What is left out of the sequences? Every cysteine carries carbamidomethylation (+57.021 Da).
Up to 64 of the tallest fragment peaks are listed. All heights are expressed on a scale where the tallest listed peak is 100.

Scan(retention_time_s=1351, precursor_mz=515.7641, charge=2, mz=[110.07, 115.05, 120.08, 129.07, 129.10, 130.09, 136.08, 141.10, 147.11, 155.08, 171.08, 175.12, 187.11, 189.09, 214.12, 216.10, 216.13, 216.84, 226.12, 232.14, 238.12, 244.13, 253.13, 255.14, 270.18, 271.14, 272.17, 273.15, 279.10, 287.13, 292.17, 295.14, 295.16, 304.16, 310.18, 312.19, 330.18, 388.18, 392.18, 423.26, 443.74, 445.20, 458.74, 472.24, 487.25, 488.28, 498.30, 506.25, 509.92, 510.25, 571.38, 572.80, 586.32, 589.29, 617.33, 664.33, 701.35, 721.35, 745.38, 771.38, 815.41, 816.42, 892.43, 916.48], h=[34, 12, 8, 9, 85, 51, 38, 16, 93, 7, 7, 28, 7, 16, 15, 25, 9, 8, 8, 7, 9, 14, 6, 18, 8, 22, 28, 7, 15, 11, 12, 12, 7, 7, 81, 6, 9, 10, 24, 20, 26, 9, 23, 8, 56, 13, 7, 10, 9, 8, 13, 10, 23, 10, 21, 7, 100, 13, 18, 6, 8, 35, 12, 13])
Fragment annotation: 129.10 (y1-18) | 130.09 (y1-17) | 136.08 (imm(Y)) | 147.11 (y1) | 292.17 (y2-18) | 310.18 (y2) | 330.18 (b2) | 392.18 (int. DYL) | 423.26 (y3) | 445.20 (b3) | 472.24 (y6^2) | 586.32 (y4) | 701.35 (y5) | 721.35 (b5)
First choice: SK[GG]DYLYK, probability 0.99
Monoisotopic mass: 1029.5131 Da | Cleavages seen: 6 of 6 | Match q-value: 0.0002 | Neutral mass: 1029.514 Da | Order not fixed by the main ion series: none
Probably co-isolated: TNAQEALER, charge 2, m/z 516.26; its peaks: 175.12 (y1) | 216.10 (b2) | 287.13 (b3) | 304.16 (y2) | 488.28 (y4) | 617.33 (y5) | 745.38 (y6) | 816.42 (y7)

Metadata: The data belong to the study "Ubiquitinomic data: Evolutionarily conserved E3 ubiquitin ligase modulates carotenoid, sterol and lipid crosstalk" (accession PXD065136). The sample is from Phaffia rhodozyma. Sample conditions: strain: CBS 6938; genotype: wild type; material: cells; time: 12 h culture; extract: K-ε-GG ubiquitin remnant peptide enrichment. The peptides result from digestion with trypsin. Fragment spectra were generated by HCD and measured on Q Exactive HF-X.